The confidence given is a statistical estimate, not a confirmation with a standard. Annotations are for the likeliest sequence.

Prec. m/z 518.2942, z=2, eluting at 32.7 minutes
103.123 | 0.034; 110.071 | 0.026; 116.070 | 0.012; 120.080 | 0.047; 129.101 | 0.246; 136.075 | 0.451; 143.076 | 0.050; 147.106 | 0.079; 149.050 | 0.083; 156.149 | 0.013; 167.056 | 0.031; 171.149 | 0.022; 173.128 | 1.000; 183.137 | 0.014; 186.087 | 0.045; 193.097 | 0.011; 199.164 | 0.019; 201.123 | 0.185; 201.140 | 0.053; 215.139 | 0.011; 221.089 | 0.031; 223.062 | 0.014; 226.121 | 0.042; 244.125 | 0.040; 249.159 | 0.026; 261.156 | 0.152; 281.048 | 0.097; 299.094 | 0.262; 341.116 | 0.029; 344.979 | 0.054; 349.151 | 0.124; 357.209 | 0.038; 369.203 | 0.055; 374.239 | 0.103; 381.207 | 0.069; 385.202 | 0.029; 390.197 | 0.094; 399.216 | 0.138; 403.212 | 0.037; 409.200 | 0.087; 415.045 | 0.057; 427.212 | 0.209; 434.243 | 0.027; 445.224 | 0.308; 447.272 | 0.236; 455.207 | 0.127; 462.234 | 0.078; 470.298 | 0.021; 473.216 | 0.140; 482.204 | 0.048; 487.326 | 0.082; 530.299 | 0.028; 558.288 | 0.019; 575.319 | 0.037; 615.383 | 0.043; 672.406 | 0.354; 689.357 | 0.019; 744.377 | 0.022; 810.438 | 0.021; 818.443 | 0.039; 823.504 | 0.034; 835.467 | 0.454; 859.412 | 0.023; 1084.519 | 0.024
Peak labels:
- 261.156: y2
- 374.239: y3
- 487.326: y4
- 615.383: y5
- 672.406: y6
- 835.467: y7
- 201.123: b2
- 129.101: y1-H2O
- 357.209: y3-NH3
- 470.298: y4-NH3
- 818.443: y7-NH3
- 173.128: a2
- 186.087: internal-GQ
- 349.151: internal-YGQ
- 462.234: internal-LYGQ
- 136.075: Imm-Y
Best match: SLYGQLLNK (prob. 0.99)
PTMs: none; Elemental formula: C47H78N12O14; Calculated monoisotopic mass: 1034.5760 Da; Mass error: -2.1 ppm; Bonds covered: 6 of 8; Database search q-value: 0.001; Cleavage: one end was not made by the enzyme; Stretches of unproven order: S1-L2, N8-K9

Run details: Proteolysis: trypsin.